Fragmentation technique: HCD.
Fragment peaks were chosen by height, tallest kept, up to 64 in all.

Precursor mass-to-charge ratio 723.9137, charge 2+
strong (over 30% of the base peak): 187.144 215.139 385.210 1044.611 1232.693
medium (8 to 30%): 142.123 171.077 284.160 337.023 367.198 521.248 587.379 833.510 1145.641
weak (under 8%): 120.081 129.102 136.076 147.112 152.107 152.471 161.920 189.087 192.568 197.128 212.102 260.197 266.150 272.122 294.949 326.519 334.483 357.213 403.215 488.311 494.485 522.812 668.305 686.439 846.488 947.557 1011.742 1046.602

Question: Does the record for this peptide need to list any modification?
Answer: None to report.

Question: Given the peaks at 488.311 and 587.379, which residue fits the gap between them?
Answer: The residue matching the gap of 99.068 is valine (V), residue mass 99.068.

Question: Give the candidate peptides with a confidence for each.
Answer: LTSTPNFVVEVIK (firm)

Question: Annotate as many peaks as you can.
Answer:
- 120.081: Imm-F
- 129.102: y(1)-H2O
- 147.112: y(1)
- 171.077: TS-H2O internal
- 187.144: a(2)
- 189.087: TS internal
- 197.128: b(2)-H2O
- 212.102: PN internal
- 215.139: b(2)
- 260.197: y(2)
- 284.160: b(3)-H2O
- 385.210: b(4)-H2O
- 403.215: b(4)
- 488.311: y(4)
- 522.812: y(9)^2+
- 587.379: y(5)
- 686.439: y(6)
- 833.510: y(7)
- 947.557: y(8)
- 1044.611: y(9)
- 1145.641: y(10)
- 1232.693: y(11)

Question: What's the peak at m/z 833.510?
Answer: The ion observed at m/z 833.510 is y(7). It represents the last 7 residues (FVVEVIK), charge 1+.

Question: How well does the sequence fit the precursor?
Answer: Theoretical m/z = 723.9138, thus error = -0.1 ppm.